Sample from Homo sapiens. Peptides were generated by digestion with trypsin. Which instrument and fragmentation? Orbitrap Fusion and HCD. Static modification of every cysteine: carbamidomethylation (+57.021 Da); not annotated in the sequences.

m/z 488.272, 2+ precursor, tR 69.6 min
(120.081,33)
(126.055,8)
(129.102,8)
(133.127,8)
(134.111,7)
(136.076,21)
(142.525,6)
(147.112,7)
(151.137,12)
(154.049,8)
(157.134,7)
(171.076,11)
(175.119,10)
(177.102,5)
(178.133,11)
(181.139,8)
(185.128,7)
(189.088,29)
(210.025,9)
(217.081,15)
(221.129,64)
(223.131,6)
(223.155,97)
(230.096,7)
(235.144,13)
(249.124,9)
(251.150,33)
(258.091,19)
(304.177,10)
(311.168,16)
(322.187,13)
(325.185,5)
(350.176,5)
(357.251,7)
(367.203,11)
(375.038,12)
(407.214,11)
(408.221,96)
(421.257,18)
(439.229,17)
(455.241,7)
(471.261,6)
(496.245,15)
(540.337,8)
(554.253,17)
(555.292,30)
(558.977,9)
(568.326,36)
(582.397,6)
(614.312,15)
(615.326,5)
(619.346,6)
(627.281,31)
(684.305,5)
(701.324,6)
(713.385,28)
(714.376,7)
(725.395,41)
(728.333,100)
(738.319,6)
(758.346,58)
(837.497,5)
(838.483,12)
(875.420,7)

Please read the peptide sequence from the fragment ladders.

In neutral form, the 2+ precursor at m/z 488.272 has a mass of 974.529 Da.

Here is the y series, read from the C-terminus and starting from water plus a proton (19.018):
y1 151.137: +132.119 = K(+4.03)
y2 311.168: +160.031 = C(+57.02)
y3 408.221: +97.053 = P
y4 555.292: +147.071 = F
y6 725.395: +170.103 = possibly A + V, or G + L/I
y7 838.483: +113.088 = L/I
Last y ion to MH+: 137.05 = H

Reading from the N-terminal end, the b series starts at a proton (1.007):
b2 251.150: +250.143 = possibly H + L/I
b3 322.187: +71.037 = A
b4 421.257: +99.070 = V
b5 568.326: +147.069 = F
Gap between the last b ion and the whole peptide (MH+, less water): 389.20 = residues left unassigned

With a calculated mass of 974.531 Da, HIAVFPCK(+4.03) is the matched peptide. The masses do not tell L from I, so that choice is not read from the ladders.

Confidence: 99%
Peak labels: {"120.081": "immonium F", "133.127": "y1-H2O", "134.111": "y1-NH3", "151.137": "y1", "223.155": "a2", "251.150": "b2", "304.177": "b3-H2O", "311.168": "y2", "322.187": "b3", "408.221": "y3", "421.257": "b4", "555.292": "y4", "568.326": "b5", "725.395": "y6", "838.483": "y7"}